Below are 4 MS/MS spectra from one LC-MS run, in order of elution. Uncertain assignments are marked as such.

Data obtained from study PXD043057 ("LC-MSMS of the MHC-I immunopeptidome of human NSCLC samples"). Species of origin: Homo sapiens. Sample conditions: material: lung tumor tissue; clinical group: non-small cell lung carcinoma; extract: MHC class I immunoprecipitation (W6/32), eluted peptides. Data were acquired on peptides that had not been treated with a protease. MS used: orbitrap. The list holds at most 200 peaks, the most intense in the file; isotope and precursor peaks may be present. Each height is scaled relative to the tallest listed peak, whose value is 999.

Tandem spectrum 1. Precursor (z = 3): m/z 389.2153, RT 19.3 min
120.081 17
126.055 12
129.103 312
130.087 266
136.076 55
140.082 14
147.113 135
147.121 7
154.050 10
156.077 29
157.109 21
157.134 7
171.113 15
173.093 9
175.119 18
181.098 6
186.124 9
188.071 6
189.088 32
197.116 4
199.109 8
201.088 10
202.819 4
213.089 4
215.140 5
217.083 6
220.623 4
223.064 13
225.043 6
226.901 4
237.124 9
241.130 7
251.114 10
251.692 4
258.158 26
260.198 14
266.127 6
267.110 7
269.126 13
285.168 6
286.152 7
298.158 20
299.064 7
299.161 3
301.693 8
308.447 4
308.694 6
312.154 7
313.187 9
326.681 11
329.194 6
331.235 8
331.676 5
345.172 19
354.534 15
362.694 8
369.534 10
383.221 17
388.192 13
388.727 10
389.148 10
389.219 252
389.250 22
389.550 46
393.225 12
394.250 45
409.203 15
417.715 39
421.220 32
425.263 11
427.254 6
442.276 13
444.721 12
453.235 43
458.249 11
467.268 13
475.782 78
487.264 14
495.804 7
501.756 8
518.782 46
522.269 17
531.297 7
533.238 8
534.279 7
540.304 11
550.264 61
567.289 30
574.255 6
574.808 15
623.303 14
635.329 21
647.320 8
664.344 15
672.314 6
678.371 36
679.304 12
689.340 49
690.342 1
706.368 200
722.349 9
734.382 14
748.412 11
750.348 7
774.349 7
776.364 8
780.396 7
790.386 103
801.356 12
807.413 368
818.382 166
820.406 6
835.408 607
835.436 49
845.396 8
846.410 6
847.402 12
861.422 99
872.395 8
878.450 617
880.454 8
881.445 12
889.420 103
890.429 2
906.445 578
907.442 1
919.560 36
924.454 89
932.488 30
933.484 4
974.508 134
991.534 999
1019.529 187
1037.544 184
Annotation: y1 at 147.113, y2 at 260.198, y3 at 331.235, y5^2+ at 308.694, b2 at 258.158, b3 at 421.220, b4 at 550.264, b5 at 706.368, b6 at 835.408, b7 at 906.445, b8 at 1019.529, y1-H2O at 129.103, y1-NH3 at 130.087, b2-NH3 at 241.130, b4-NH3 at 533.238, b5-NH3 at 689.340, b5-NH3^2+ at 345.172, b6-NH3 at 818.382, b6-H2O^2+ at 409.203, b7-NH3 at 889.420, b7-H2O^2+ at 444.721, b8-NH3^2+ at 501.756, a3 at 393.225, a4 at 522.269, a5 at 678.371, a6 at 807.413, a7 at 878.450, a8 at 991.534, precursor^3+ at 389.219, internal EA-CO at 173.093, internal EA at 201.088, internal ER at 286.152, Imm-Y at 136.076, precursor^3+ isotope at 389.550, b5-NH3 isotope at 690.342, b7-NH3 isotope at 890.429, b7 isotope at 907.442
Suggested sequence: RTYEREALK, 0.99
Modified residues: none
Observed mass: 1164.624 Da
Stretches of unproven order: R1-T2

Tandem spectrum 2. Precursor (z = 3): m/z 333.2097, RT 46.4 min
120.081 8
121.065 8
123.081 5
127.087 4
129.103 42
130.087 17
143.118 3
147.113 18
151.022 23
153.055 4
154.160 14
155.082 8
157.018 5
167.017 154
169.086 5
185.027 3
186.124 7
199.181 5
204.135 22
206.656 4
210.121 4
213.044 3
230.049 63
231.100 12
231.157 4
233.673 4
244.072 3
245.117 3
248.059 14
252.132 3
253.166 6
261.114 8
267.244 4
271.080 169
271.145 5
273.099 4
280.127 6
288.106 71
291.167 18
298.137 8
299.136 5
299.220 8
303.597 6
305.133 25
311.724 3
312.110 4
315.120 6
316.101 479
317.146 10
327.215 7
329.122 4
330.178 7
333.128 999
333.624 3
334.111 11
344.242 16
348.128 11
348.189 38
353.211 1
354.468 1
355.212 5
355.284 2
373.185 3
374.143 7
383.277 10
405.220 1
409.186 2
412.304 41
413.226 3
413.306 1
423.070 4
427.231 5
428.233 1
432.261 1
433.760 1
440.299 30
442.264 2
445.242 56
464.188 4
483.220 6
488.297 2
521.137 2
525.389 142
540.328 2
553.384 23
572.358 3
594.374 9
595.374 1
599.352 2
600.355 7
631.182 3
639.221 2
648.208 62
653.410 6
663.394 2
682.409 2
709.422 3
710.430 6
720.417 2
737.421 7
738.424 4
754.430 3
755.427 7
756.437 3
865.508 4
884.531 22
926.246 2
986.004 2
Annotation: y1 at 147.113, y2 at 204.135, y3 at 291.167, y4 at 348.189, y5 at 445.242, y9 at 884.531, b3 at 383.277, b4 at 440.299, b5 at 553.384, y1-H2O at 129.103, y1-NH3 at 130.087, y2-H2O at 186.124, y4-H2O at 330.178, y5-H2O at 427.231, y8-NH3 at 754.430, a2 at 199.181, a3 at 355.284, a4 at 412.304, a5 at 525.389, a4 isotope at 413.306, y5-H2O isotope at 428.233
Suggested sequence: ILRGLPGSGK, 0.50; LLRGLPGSGK, 0.50
These differ only by I and L, which have the same mass.
Observed mass: 996.607 Da

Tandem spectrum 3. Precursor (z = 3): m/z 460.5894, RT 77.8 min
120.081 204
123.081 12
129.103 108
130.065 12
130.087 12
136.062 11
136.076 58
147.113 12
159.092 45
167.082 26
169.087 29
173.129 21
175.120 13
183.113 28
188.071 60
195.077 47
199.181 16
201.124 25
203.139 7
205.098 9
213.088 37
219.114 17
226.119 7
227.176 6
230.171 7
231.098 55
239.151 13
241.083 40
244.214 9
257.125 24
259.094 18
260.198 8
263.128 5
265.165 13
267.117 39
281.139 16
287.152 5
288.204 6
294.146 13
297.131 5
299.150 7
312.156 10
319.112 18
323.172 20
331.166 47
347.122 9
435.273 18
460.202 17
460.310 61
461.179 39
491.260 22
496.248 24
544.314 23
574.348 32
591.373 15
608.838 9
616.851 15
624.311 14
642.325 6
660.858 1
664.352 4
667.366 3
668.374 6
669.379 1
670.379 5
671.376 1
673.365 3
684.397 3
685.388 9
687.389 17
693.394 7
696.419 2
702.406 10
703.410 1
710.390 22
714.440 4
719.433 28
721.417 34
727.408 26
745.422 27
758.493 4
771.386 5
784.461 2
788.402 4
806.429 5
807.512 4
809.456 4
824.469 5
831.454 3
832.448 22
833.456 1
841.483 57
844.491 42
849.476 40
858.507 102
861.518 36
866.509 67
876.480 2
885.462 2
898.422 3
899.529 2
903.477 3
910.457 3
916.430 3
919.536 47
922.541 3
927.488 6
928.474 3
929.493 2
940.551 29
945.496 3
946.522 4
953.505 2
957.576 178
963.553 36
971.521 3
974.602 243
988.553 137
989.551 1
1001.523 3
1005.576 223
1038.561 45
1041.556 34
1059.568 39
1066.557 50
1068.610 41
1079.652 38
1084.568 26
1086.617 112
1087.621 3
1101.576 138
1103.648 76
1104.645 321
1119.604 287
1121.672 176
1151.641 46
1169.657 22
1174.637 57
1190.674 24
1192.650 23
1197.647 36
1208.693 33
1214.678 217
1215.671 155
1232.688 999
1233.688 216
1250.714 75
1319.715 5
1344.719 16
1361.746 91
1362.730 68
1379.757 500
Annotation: y3 at 435.273, y4 at 591.373, y6 at 866.509, y8 at 1121.672, y9 at 1250.714, b2 at 259.094, b5 at 642.325, b7 at 945.496, b9 at 1214.678, y4-NH3 at 574.348, y5-NH3 at 721.417, y6-NH3 at 849.476, y7-NH3 at 1005.576, y8-NH3 at 1104.645, y9-H2O^2+ at 616.851, b2-H2O at 241.083, b4-H2O at 496.248, b5-H2O at 624.311, b6-H2O at 771.386, b7-H2O at 927.488, b7-NH3 at 928.474, b8-NH3 at 1084.568, b9-NH3 at 1197.647, a2 at 231.098, precursor at 1379.757, Imm-F at 120.081, b9 isotope at 1215.671
Suggested sequence: EEVRQFRRLF, 0.99
Modified residues: none
Observed mass: 1378.746 Da
Stretches of unproven order: V3-R4, R8-L9

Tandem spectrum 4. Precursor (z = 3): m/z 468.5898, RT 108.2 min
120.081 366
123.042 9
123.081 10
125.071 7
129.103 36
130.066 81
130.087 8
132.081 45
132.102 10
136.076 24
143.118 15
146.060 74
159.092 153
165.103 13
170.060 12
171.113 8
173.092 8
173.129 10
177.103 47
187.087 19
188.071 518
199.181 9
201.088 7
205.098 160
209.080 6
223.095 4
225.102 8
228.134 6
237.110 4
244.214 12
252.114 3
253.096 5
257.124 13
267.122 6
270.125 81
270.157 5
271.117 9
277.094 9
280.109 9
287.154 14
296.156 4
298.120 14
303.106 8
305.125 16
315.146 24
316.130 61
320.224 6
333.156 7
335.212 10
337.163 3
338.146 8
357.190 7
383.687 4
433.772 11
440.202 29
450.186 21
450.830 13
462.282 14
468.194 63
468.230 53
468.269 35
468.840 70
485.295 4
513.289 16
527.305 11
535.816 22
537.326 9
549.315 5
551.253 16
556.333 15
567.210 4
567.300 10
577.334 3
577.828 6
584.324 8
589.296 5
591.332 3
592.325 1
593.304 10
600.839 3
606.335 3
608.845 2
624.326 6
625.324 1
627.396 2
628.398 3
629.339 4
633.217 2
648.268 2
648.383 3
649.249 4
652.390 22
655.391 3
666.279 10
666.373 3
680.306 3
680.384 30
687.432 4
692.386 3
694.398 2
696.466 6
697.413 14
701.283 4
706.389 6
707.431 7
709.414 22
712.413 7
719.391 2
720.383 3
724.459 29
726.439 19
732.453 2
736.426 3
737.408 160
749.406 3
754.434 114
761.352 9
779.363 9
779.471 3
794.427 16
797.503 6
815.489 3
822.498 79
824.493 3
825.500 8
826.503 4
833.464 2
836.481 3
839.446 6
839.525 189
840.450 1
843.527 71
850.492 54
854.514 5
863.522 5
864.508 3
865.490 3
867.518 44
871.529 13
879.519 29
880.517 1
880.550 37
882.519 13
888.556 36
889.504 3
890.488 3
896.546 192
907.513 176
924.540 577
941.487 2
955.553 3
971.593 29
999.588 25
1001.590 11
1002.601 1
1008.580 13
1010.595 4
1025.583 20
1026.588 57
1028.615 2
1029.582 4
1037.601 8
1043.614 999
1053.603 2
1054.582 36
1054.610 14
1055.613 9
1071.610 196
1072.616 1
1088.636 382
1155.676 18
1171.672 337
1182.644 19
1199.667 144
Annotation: y1 at 205.098, y2 at 333.156, b2 at 201.088, b3 at 357.190, b4 at 513.289, b5 at 584.324, b6 at 697.413, b7 at 754.434, b8 at 867.518, b9 at 924.540, b10 at 1071.610, b11 at 1199.667, y1-H2O at 187.087, y2-H2O at 315.146, y2-NH3 at 316.130, b5-NH3 at 567.300, b6-NH3 at 680.384, b7-H2O at 736.426, b7-NH3 at 737.408, b8-NH3 at 850.492, b9-NH3 at 907.513, b10-H2O at 1053.603, b10-NH3 at 1054.582, b10-H2O^2+ at 527.305, b11-NH3 at 1182.644, b11-H2O^2+ at 591.332, a2 at 173.092, a4 at 485.295, a5 at 556.333, a7 at 726.439, a8 at 839.525, a9 at 896.546, a10 at 1043.614, a11 at 1171.672, internal GIG at 228.134, Imm-F at 120.081, Imm-W at 159.092, b10 isotope at 1072.616
Suggested sequence: AERRALGIGFQW, 0.99
Modified residues: none
Observed mass: 1402.748 Da
Stretches of unproven order: A1-E2